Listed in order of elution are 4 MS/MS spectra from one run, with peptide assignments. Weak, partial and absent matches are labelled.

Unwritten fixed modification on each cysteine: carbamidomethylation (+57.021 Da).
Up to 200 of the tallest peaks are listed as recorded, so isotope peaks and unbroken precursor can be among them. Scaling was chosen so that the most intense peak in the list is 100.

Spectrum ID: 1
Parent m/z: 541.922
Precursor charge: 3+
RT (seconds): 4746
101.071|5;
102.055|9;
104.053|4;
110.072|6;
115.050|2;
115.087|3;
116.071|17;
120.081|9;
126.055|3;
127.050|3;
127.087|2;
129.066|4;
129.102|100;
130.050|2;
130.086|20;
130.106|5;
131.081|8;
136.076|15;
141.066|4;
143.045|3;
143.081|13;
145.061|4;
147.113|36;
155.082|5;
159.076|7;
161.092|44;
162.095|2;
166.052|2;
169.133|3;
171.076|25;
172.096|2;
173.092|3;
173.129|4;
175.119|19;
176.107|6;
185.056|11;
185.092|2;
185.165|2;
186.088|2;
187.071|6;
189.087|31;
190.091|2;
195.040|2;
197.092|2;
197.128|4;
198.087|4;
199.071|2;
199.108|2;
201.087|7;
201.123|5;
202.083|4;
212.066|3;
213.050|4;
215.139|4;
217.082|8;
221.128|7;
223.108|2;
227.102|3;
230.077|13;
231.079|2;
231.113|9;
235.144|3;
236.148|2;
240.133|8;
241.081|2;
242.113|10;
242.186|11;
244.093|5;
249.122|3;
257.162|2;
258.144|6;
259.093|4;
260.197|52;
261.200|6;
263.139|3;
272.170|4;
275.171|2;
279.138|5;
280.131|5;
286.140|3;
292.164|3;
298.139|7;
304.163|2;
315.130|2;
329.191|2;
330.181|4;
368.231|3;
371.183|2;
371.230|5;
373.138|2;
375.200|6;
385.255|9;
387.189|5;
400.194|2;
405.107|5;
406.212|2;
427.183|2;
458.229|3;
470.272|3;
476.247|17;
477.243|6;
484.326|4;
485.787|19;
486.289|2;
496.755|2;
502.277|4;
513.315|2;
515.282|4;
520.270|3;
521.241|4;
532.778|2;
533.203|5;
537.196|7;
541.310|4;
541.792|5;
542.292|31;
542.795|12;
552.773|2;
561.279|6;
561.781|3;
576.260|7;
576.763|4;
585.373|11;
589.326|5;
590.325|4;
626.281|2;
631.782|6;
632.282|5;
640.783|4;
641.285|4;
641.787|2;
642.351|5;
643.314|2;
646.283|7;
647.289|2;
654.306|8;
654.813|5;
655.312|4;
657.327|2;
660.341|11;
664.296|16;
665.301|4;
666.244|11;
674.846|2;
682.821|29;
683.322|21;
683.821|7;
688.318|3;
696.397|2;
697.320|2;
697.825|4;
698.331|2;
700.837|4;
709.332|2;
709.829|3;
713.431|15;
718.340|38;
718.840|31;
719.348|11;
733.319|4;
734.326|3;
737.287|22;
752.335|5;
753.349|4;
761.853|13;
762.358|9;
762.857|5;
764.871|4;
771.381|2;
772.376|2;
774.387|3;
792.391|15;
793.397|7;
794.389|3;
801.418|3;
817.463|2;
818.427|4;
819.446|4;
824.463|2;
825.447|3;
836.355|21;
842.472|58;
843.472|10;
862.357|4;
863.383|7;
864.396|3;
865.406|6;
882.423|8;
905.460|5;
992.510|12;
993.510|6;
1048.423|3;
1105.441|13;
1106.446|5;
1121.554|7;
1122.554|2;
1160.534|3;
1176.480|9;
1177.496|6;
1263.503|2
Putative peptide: TSAGGEESLKCEDLK - 99%
Explained intensity: 44%
Precursor neutral mass: 1622.744 Da
Residues whose order the peaks leave open: G5-E6, S8-L9, C11-D13
Fragment ions: 102.055 -> imm. E, 129.102 -> y_1-H2O, 130.086 -> y_1-NH3, 130.106 -> y_1-H2O 13C, 147.113 -> y_1, 161.092 -> a_2, 162.095 -> a_2 13C, 171.076 -> b_2-H2O, 186.088 -> int. AGG, 189.087 -> b_2, 190.091 -> b_2 13C, 242.113 -> b_3-H2O, 242.186 -> y_2-H2O, 244.093 -> int. GGE, 260.197 -> y_2, 261.200 -> y_2 13C, 315.130 -> int. AGGE, 373.138 -> int. GGEE, 405.107 -> int. CED, 496.755 -> y_8++, 533.203 -> int. KCED, 561.279 -> y_9++, 561.781 -> y_9++ 13C, 646.283 -> y_5-H2O, 647.289 -> y_5-H2O 13C, 654.306 -> y_11++, 654.813 -> y_11++ 13C, 655.312 -> y_11++ 13C2, 664.296 -> y_5, 665.301 -> y_5 13C, 682.821 -> y_12++, 683.322 -> y_12++ 13C, 683.821 -> y_12++ 13C2, 709.332 -> y_13-H2O++, 709.829 -> y_13-NH3++, 718.340 -> y_13++, 718.840 -> y_13++ 13C, 719.348 -> y_13++ 13C2, 753.349 -> y_14-NH3++, 761.853 -> y_14++, 762.358 -> y_14++ 13C, 762.857 -> y_14++ 13C2, 774.387 -> y_6-H2O, 792.391 -> y_6, 793.397 -> y_6 13C, 992.510 -> y_8, 993.510 -> y_8 13C, 1121.554 -> y_9, 1122.554 -> y_9 13C

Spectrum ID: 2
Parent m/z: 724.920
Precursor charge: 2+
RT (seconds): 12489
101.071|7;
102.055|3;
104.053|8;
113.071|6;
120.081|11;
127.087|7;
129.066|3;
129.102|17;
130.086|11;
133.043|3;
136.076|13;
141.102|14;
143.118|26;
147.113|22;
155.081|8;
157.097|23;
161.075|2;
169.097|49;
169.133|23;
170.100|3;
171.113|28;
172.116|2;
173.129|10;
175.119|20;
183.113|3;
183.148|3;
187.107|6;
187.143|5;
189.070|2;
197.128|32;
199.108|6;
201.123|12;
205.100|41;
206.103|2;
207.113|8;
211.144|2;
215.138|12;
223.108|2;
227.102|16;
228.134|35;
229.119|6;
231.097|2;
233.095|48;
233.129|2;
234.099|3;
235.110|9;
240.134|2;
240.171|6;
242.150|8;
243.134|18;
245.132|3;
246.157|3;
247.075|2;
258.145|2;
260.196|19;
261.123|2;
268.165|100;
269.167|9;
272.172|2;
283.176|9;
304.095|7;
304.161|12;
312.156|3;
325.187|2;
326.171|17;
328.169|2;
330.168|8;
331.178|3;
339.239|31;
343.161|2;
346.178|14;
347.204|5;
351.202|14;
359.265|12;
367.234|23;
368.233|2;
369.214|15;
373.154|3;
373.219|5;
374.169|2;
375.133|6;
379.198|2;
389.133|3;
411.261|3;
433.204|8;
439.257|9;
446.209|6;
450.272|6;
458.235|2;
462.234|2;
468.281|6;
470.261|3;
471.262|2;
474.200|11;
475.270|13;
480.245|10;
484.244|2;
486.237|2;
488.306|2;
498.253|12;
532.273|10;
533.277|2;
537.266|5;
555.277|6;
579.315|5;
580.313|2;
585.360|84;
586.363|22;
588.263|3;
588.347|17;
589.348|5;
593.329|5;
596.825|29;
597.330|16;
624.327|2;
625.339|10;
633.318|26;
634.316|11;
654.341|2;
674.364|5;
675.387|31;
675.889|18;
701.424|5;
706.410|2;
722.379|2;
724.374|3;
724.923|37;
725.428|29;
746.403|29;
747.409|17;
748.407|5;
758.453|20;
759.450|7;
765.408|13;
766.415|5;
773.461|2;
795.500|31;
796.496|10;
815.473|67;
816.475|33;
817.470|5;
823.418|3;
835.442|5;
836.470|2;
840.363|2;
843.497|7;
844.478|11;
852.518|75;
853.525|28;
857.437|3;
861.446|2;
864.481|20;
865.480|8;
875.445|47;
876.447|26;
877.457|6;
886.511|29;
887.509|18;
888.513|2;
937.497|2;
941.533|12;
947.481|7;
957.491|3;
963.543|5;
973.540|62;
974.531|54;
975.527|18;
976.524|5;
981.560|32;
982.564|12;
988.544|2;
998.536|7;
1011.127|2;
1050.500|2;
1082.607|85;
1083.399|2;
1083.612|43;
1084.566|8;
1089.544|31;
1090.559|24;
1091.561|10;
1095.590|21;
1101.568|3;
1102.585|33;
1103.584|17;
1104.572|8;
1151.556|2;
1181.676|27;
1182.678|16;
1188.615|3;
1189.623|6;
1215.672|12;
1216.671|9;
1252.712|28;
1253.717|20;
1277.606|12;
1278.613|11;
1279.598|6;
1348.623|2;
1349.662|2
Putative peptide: VPAVTEGPIPEVLK - 99%
Explained intensity: 40%
Precursor neutral mass: 1447.825 Da
Residues whose order the peaks leave open: P8-I9
Fragment ions: 102.055 -> imm. E, 129.102 -> y_1-H2O, 130.086 -> y_1-NH3, 147.113 -> y_1, 169.133 -> a_2, 197.128 -> b_2, 240.171 -> a_3, 260.196 -> y_2, 268.165 -> b_3, 269.167 -> b_3 13C, 312.156 -> int. VTE-H2O, 326.171 -> int. PEV, 330.168 -> int. VTE, 339.239 -> a_4, 359.265 -> y_3, 367.234 -> b_4, 368.233 -> b_4 13C, 369.214 -> int. PAVT, 439.257 -> int. IPEV, 450.272 -> b_5-H2O, 468.281 -> b_5, 488.306 -> y_4, 498.253 -> int. PAVTE, 555.277 -> int. PAVTEG, 579.315 -> b_6-H2O, 580.313 -> b_6-H2O 13C, 585.360 -> y_5, 586.363 -> y_5 13C, 654.341 -> b_7, 675.387 -> y_13++, 675.889 -> y_13++ 13C, 724.923 -> prec++, 725.428 -> prec++ 13C, 795.500 -> y_7, 796.496 -> y_7 13C, 852.518 -> y_8, 853.525 -> y_8 13C, 864.481 -> b_9, 865.480 -> b_9 13C, 963.543 -> y_9-H2O, 981.560 -> y_9, 982.564 -> y_9 13C, 1082.607 -> y_10, 1083.612 -> y_10 13C, 1181.676 -> y_11, 1182.678 -> y_11 13C, 1252.712 -> y_12, 1253.717 -> y_12 13C

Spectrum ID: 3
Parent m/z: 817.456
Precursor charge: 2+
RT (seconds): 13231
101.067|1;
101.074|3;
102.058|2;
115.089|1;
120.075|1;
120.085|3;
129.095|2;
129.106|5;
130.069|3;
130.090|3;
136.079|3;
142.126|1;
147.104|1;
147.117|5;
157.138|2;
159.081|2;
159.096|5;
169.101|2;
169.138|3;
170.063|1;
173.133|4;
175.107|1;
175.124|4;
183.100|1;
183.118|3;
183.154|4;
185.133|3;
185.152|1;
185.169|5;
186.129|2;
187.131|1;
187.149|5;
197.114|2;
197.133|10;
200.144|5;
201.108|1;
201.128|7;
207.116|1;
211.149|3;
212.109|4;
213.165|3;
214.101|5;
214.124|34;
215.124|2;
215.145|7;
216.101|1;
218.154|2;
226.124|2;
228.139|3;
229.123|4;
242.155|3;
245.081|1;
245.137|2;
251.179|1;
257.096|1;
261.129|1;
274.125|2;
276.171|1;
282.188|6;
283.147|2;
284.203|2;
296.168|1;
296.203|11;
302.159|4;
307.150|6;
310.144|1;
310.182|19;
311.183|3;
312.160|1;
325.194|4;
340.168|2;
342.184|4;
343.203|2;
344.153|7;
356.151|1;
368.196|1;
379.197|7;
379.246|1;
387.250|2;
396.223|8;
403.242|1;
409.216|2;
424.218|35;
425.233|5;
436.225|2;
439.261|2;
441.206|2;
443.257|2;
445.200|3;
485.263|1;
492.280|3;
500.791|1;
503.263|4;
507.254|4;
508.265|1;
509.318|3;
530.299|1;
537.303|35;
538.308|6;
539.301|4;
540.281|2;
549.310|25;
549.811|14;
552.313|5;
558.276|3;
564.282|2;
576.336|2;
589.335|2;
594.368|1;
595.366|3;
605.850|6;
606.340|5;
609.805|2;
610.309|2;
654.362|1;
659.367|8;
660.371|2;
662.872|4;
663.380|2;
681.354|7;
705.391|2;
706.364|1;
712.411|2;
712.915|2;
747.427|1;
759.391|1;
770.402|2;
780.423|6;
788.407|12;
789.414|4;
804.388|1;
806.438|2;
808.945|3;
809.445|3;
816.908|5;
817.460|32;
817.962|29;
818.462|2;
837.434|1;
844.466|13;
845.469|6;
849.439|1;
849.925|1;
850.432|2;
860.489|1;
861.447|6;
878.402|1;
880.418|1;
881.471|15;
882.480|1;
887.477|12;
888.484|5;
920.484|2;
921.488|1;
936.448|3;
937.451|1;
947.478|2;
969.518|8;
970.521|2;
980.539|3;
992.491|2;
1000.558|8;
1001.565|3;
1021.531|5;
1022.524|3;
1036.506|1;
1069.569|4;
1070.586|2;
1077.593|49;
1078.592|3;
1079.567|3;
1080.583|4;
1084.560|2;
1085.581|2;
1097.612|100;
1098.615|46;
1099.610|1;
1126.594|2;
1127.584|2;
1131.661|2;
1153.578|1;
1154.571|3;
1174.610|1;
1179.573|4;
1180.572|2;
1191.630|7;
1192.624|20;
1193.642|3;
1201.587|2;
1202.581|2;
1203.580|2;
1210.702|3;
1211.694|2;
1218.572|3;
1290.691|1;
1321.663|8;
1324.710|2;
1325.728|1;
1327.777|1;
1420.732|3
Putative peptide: (-17.03)-QVVNLPIVERPVCK - 99%
Explained intensity: 42%
Precursor neutral mass: 1632.897 Da
Residues whose order the peaks leave open: Q1-V2, P11-V12, C13-K14
Fragment ions: 396.223 -> a_4, 424.218 -> b_4, 503.263 -> y_4, 537.303 -> b_5, 538.308 -> b_5 13C, 549.310 -> y_9++, 549.811 -> y_9++ 13C, 605.850 -> y_10++, 606.340 -> b_11-NH3++, 654.362 -> y_11-NH3++, 659.367 -> y_5, 660.371 -> y_5 13C, 662.872 -> y_11++, 712.411 -> y_12++, 712.915 -> y_12++ 13C, 770.402 -> y_6-H2O, 788.407 -> y_6, 789.414 -> y_6 13C, 808.945 -> prec-NH3++, 809.445 -> prec-NH3++ 13C, 817.460 -> prec++, 817.962 -> prec++ 13C, 818.462 -> prec++ 13C2, 887.477 -> y_7, 888.484 -> y_7 13C, 1000.558 -> y_8, 1001.565 -> y_8 13C, 1080.583 -> y_9-NH3, 1097.612 -> y_9, 1098.615 -> y_9 13C, 1099.610 -> y_9 13C2, 1131.661 -> b_10, 1210.702 -> y_10, 1327.777 -> b_12

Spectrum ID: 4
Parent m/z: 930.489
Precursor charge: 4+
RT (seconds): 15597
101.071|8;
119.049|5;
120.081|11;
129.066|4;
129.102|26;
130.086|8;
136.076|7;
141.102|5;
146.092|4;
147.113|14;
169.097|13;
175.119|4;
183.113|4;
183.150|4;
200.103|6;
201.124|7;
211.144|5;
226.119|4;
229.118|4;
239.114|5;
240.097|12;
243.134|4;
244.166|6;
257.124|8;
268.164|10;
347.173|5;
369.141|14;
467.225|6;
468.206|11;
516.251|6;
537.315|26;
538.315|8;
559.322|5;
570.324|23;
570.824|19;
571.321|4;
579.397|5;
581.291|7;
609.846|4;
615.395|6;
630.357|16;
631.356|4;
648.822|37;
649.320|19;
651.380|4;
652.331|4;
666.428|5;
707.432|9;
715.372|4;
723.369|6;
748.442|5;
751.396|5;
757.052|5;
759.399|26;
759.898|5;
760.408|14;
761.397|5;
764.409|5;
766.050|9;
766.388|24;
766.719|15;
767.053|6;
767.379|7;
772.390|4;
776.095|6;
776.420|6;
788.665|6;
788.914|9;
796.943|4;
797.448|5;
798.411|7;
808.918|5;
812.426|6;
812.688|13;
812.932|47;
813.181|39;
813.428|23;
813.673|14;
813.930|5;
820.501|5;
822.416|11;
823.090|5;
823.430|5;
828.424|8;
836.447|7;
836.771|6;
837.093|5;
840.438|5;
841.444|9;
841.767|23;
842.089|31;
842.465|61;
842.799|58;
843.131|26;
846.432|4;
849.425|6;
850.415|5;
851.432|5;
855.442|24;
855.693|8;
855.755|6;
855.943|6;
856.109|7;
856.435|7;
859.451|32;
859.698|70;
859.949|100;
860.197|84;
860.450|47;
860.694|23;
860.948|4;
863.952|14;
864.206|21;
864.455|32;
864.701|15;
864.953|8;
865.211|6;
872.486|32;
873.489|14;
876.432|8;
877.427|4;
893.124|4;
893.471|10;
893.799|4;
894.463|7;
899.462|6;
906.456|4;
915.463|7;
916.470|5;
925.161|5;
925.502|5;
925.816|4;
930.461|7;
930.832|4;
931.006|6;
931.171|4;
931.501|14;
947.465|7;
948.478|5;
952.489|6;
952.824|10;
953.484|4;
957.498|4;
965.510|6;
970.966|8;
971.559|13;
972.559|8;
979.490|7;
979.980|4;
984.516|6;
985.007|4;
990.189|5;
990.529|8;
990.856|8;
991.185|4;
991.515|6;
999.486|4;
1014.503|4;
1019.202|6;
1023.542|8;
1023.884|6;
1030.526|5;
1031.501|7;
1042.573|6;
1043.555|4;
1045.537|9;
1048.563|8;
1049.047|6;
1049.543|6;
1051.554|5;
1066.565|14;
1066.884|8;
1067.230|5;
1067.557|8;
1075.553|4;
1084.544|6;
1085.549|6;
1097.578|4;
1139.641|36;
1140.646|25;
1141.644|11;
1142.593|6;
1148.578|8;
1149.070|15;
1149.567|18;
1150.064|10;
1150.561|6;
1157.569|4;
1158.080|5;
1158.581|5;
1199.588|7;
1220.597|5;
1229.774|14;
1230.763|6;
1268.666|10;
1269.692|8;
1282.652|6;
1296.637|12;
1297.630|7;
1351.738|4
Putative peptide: HKQQEVIADKQMSVKEDLDKVEPAVIEAQNAVK as its M+1 isotope - 40%; alternatively HKQQ(+0.98)EVIADKQMSVKEDLDKVEPAVIEAQNAVK - 30%; alternatively HKQ(+0.98)QEVIADKQMSVKEDLDKVEPAVIEAQNAVK - 20%
Precursor neutral mass: 3717.927 Da (M+1 peak)
Fragment ions for the leading candidate: 101.071 -> imm. Q, 129.102 -> y_1-H2O, 130.086 -> y_1-NH3, 147.113 -> y_1, 559.322 -> y_5, 570.324 -> y_11++, 570.824 -> y_11++ 13C, 571.321 -> y_11++ 13C2, 630.357 -> y_6, 631.356 -> y_6 13C, 759.399 -> y_7, 760.408 -> y_7 13C, 796.943 -> y_15-H2O++, 797.448 -> y_15-H2O++ 13C, 863.952 -> y_31++++, 864.206 -> y_31++++ 13C, 864.455 -> y_31++++ 13C2, 864.701 -> y_31++++ 13C3, 872.486 -> y_8, 873.489 -> y_8 13C, 952.489 -> y_26+++, 952.824 -> y_26+++ 13C, 971.559 -> y_9, 972.559 -> y_9 13C, 984.516 -> y_18++, 990.189 -> y_27+++, 990.529 -> y_27+++ 13C, 990.856 -> y_27+++ 13C2, 991.185 -> y_27+++ 13C3, 1042.573 -> y_10, 1045.537 -> b_18-H2O++, 1048.563 -> y_19++, 1139.641 -> y_11, 1140.646 -> y_11 13C, 1141.644 -> y_11 13C2, 1268.666 -> y_12

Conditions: Source species: Homo sapiens. Sample conditions: material: cell line; strain: PEO4. Method used for fragmentation: HCD.